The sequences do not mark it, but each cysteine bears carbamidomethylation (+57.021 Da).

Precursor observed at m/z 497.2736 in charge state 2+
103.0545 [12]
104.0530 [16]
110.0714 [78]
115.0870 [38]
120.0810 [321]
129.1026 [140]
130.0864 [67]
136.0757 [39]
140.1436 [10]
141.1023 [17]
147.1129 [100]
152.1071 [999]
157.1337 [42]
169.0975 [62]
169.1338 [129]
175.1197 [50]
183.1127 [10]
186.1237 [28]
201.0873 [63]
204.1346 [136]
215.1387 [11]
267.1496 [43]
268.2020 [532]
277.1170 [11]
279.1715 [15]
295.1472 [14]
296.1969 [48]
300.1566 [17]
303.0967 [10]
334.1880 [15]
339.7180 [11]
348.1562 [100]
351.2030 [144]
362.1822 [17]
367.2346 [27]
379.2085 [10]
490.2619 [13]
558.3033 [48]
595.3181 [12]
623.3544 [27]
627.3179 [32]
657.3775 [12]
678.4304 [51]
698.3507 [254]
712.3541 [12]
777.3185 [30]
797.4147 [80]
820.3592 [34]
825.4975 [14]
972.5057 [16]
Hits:
1) K(+68.03)VAEFFGK | 0.99
Calculated monoisotopic mass: 992.5331 Da
Precursor mass error: -0.5 ppm
Bonds covered: 6 of 7
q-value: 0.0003
Protein's organism: Escherichia coli
Measured neutral mass: 992.533 Da
Order taken from the database: E4-F5
Explained peaks:
120.0810	imm F
129.1026	y1-H2O
130.0864	y1-NH3
147.1129	y1
169.1338	a1
186.1237	y2-H2O
201.0873	int. AE
204.1346	y2
268.2020	a2
277.1170	int. EF
279.1715	b2-NH3
296.1969	b2
300.1566	int. VAE
348.1562	int. AEF
351.2030	y3
367.2346	b3
627.3179	y5
698.3507	y6
797.4147	y7

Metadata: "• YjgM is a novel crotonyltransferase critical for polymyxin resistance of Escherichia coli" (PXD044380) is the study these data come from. The sample was sourced from Escherichia coli. The study asks whether lysine crotonylation occurs in Escherichia coli and how the crotonyltransferase YjgM affects polymyxin resistance through crotonylation of PmrA. Crotonylated peptides were enriched from whole-cell protein digests and analysed by LC-MS/MS. Only one wild-type run is deposited here. Sample details: material: whole-cell protein; genotype: wild type; extract: crotonyl-lysine peptide enrichment. Proteins were cut into peptides with trypsin. Which instrument and fragmentation? Q Exactive and HCD.